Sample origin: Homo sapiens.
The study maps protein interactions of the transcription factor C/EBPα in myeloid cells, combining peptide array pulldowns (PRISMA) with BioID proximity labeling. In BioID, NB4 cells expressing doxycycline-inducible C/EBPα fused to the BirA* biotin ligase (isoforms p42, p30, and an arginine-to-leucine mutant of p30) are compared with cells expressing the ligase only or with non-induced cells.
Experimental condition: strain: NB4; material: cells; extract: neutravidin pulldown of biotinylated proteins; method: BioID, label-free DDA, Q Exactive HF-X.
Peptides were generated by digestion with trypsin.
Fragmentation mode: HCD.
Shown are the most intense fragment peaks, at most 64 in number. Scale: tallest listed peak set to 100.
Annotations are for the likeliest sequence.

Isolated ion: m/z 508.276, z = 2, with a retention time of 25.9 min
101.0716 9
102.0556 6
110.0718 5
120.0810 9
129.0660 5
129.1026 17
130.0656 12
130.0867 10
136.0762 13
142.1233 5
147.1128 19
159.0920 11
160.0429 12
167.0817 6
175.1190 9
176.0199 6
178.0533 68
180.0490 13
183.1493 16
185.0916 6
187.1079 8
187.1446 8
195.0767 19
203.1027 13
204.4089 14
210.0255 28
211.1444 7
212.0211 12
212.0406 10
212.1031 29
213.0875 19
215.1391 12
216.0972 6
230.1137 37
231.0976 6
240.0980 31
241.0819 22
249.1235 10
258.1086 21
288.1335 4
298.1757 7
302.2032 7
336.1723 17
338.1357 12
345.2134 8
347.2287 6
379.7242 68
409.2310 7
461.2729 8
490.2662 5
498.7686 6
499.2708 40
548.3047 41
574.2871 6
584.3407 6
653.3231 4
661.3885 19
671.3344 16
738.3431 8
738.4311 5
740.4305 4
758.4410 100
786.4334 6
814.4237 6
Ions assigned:
- 101.07: a1
- 102.06: Imm-E
- 129.10: y1-H2O
- 130.09: y1-NH3
- 147.11: y1
- 183.15: int(PL-CO)
- 211.14: int(PL)
- 230.11: a2
- 240.10: b2-H2O
- 241.08: b2-NH3
- 258.11: b2
- 298.18: int(PLS)
- 338.14: b3-NH3
- 347.23: y3
- 379.72: y7++
- 461.27: y4
- 499.27: parent-H2O++
- 548.30: y5
- 661.39: y6
- 738.34: b7-H2O
- 740.43: y7-H2O
- 758.44: y7
Likeliest peptide: QEPLSNSLK
Estimated confidence: 99%
Alternative assignments: none close
Theoretical neutral mass: 1014.5346 Da
Explained intensity: 51%
Source protein: Transcriptional regulator Kaiso (ZBTB33, Q86T24)
Position in protein: 382-390
Protein's organism: Homo sapiens
Precursor neutral mass: 1014.537 Da
Specificity: one end was not made by the enzyme
Order not shown by the fragments: Q1-E2, S7-L8